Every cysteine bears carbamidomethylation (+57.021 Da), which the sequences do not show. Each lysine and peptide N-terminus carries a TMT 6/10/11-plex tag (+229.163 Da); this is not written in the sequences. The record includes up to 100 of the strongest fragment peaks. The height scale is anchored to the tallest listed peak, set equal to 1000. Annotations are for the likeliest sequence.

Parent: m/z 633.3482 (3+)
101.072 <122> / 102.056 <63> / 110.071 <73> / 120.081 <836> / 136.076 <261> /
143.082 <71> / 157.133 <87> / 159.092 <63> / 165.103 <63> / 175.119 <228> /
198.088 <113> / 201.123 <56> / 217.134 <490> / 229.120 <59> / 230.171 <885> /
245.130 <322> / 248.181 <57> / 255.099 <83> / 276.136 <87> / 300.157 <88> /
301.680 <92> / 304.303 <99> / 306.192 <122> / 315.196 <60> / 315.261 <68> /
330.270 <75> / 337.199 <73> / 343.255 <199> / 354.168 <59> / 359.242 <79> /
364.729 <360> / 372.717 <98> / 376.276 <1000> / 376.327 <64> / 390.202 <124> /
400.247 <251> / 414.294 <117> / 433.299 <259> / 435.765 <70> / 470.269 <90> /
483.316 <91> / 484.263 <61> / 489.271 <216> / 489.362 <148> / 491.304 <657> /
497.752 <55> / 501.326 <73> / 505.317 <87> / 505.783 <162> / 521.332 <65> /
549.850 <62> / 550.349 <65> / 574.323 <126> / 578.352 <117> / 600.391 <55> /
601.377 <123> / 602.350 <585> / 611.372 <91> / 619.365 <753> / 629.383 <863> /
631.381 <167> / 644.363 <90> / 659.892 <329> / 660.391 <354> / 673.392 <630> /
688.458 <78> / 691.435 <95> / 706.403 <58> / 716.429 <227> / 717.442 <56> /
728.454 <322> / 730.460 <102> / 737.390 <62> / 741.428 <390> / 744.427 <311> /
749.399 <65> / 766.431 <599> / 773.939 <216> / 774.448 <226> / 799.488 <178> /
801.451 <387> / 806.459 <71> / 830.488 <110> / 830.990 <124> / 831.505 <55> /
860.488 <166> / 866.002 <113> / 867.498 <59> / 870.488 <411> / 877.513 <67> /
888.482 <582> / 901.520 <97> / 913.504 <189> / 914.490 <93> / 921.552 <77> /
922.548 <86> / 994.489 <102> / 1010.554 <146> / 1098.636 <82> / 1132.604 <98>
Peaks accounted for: 101.072 imm(Q), 120.081 imm(F), 230.171 whole tag, 376.276 y1, 390.202 b1, 489.271 b2, 491.304 y2, 505.783 y6++, 602.350 b3, 619.365 y3, 673.392 b4, 716.429 a5, 744.427 b5, 749.399 y4-NH3, 766.431 y4, 801.451 b6, 860.488 a7, 888.482 b7, 913.504 y5, 1010.554 y6, 1132.604 b9
Match: CVLAAGSPFFQDK - near certain
Elemental formula: C81[13C]8H138N18[15N]2O23S
Precursor mass error: +2.9 ppm
Share of listed intensity explained: 45%
Bond coverage: 12 of 12
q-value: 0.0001
Measured neutral mass: 1897.023 Da
Stretches of unproven order: none
Likely also present: IASQVAALDLGYKPGVEAIR/4 at m/z 633.13, with 175.119 y1, 359.242 y3, 414.294 b2, 501.326 b3, 629.383 b4, 728.454 b5, 741.428 y7, 799.488 b6, 1098.636 b9

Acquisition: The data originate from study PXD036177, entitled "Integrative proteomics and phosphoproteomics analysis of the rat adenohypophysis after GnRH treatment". The sample material stems from Rattus norvegicus. The sample: material: adenohypophysis; multiplexed conditions: negative control and GnRH (gonadorelin) treated. The peptides result from digestion with trypsin. The fragmentation method was HCD, and the measurements were made on Q Exactive HF.